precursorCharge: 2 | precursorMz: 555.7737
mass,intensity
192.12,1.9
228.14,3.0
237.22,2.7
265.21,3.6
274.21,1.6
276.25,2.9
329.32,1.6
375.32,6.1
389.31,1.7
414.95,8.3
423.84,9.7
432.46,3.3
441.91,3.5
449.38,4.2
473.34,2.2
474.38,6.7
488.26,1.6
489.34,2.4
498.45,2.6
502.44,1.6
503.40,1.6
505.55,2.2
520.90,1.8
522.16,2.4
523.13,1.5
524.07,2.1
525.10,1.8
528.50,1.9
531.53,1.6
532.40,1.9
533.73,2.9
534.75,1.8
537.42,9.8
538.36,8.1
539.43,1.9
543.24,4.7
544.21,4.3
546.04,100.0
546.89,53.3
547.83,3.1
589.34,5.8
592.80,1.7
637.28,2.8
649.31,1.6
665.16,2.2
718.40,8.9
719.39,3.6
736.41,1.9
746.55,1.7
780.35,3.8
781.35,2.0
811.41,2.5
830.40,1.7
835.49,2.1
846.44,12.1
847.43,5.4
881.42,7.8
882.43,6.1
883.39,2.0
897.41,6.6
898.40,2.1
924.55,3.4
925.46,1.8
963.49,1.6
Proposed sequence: YTQEDVVTR, 99%
Elemental formula: C47H75N13O18; Theoretical neutral mass: 1109.5353 Da; Precursor error: -2.2 ppm; Explained intensity: 22%; Bonds covered: 6 of 8; Organism: Magallana gigas; Observed mass: 1109.533 Da; Order taken from the database: Y1-T2, T8-R9
Peak identities:
* 846.44 = y7
* 423.84 = y7^2
* 718.40 = y6
* 414.95 = y7-H2O^2
* 474.38 = y4
* 375.32 = y3
* 589.34 = y5
* 847.43 = y7 isotope
* 265.21 = b2
* 276.25 = y2
* 637.28 = b5
* 237.22 = a2
* 522.16 = b4
* 835.49 = b7
* 736.41 = b6

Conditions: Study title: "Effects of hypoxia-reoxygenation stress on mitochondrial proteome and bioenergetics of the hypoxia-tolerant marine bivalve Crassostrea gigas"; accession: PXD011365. Sample: Magallana gigas. The sample: material: gill mitochondria; extract: phosphoprotein-enriched mitochondrial proteins. The digest was prepared with trypsin. Fragment tolerance: 0.5 m/z.